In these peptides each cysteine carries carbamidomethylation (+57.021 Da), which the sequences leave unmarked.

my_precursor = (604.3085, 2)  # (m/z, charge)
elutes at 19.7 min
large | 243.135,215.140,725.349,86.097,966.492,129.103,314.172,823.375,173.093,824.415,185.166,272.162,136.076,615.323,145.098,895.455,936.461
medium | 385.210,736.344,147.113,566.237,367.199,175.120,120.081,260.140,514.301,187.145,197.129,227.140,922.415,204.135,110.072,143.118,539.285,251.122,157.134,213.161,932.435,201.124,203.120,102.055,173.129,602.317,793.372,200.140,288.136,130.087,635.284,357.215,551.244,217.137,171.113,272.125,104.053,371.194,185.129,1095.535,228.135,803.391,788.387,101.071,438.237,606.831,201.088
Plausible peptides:
  TAVISGIGCSSR, firm, 99%
PTMs: only the fixed ones | Formula: C48H86N16O18S | Calculated mass: 1206.6027 Da | Matched intensity: 24% | Cleavages seen: 6 of 11 | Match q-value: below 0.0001 | Neutral mass: 1206.602 Da | Order not shown by the fragments: T1-A2, G6-I7, G8-S11
Peak identities: 86.097 [immonium L/I] | 145.098 [a2] | 173.093 [b2] | 175.120 [y1] | 228.135 [int GIG] | 272.162 [b3] | 357.215 [int VISG] | 566.237 [y5] | 736.344 [y7] | 823.375 [y8] | 936.461 [y9]

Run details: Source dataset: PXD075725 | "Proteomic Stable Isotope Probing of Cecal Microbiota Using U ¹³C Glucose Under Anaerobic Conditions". Recorded for this sample: organism: mouse cecal microbiota; treatment: 100% U-13C glucose labelling; medium: deoxygenated M9 medium with 0.3 g/L sodium thioglycolate; setting: anaerobic incubation. Proteins were subjected to digestion with trypsin. The instrument in this experiment was Orbitrap Fusion Lumos; ions were fragmented by HCD.